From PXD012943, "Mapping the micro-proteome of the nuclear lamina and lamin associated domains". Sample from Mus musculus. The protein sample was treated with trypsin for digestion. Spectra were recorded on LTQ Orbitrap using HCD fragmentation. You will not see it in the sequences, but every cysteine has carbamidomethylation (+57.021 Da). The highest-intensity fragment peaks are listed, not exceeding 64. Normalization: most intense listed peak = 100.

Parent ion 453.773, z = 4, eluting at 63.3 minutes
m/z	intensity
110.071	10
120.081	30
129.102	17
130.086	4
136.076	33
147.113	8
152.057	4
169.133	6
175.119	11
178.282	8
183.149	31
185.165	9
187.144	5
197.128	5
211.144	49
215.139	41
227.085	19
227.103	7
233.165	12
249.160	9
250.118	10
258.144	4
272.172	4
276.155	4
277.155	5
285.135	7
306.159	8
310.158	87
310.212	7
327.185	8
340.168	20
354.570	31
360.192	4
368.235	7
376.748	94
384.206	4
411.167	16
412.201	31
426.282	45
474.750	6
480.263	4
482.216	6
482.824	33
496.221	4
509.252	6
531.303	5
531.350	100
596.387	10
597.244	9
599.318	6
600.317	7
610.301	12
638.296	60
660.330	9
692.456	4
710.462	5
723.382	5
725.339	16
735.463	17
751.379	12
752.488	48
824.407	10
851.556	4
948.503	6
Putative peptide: K(bio)GPELPLVPVKRPR (confidence 40%)
Observed mass: 1811.063 Da
What each peak is:
175.119: y1
272.172: y2
752.488: y6
376.748: y6^2+
851.556: y7
426.282: y7^2+
482.824: y8^2+
531.350: y9^2+
354.570: y9^3+
412.201: b2
509.252: b3
638.296: b4
751.379: b5
735.463: y6-17
368.235: y6-17^2+
327.185: a1
384.206: a2
610.301: a4
723.382: a5
169.133: internal-VP-28
183.149: internal-LP-28
197.128: internal-VP
211.144: internal-LP
227.103: internal-PE
310.212: internal-PLV